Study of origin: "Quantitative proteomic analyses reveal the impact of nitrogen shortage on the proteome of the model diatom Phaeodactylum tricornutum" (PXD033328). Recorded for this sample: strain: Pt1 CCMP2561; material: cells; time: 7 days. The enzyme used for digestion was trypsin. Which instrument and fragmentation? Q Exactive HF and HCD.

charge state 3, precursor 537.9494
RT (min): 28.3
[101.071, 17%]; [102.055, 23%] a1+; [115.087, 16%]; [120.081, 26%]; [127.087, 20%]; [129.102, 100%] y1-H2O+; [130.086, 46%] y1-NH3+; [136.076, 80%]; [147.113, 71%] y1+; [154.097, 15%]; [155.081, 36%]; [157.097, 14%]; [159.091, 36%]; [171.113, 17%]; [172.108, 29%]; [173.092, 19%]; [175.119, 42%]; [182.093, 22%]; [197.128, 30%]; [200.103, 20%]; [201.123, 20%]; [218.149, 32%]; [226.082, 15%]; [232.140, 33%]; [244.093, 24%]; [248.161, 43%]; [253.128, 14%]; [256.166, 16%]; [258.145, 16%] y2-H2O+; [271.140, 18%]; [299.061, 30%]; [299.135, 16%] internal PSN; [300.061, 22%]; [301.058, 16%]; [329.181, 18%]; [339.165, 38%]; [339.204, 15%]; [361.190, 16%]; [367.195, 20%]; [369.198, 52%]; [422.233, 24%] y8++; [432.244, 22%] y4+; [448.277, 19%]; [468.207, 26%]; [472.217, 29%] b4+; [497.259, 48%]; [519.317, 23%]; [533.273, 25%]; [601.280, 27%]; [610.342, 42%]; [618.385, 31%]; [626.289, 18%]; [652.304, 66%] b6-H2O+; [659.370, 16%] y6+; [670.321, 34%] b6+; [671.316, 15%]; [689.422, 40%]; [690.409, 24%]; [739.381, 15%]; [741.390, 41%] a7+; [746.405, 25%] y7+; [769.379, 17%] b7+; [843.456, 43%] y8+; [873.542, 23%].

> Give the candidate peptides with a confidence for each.
  ERGEPTVPSNLGVEK (confidence 0.99)

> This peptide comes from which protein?
hydroxyacylglutathione hydrolase (GLO_2, B7GDI1), residues 206 to 220.

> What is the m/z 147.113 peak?
The signal at m/z 147.113 corresponds to y1+, namely the last residue (K), charge 1+.